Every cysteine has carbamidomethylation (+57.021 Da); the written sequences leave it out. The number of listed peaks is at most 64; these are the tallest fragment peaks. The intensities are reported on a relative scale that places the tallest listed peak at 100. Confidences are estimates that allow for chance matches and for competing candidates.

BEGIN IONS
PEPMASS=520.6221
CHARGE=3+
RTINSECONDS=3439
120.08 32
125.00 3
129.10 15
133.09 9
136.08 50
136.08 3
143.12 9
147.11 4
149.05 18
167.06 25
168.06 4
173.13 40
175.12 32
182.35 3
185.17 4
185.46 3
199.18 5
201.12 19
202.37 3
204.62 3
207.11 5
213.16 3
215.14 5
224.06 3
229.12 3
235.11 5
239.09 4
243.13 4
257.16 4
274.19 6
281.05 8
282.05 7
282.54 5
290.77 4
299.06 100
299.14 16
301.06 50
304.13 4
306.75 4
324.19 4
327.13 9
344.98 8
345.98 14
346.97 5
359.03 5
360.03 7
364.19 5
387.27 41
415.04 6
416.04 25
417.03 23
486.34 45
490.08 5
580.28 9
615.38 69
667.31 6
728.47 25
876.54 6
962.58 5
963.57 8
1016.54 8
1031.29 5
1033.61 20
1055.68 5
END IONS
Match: SLYYASFLEVLVR (very strong)
PTMs: none; Formula: C75H114N16O20; Theoretical neutral mass: 1558.8395 Da; Neutral mass: 1558.844 Da; Residues whose order the peaks leave open: S1-L2, A5-F7
Peak annotations: y5 (615.38) | immonium Y (136.08) | y4 (486.34) | y3 (387.27) | a2 (173.13) | immonium F (120.08) | y1 (175.12) | y6 (728.47) | y9 (1033.61) | b2 (201.12) | internal YY-CO (299.14) | b5-H2O (580.28) | internal YY (327.13) | b6-H2O (667.31) | y2 (274.19) | internal LE-CO (215.14) | internal YA-CO (207.11) | b3 (364.19) | internal YA (235.11) | internal VL-CO (185.17) | y2-NH3 (257.16) | internal LE (243.13) | internal EV (229.12) | internal VL (213.16)

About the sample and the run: The biological source of the sample is Homo sapiens. enzyme=trypsin. The fragments were produced by HCD.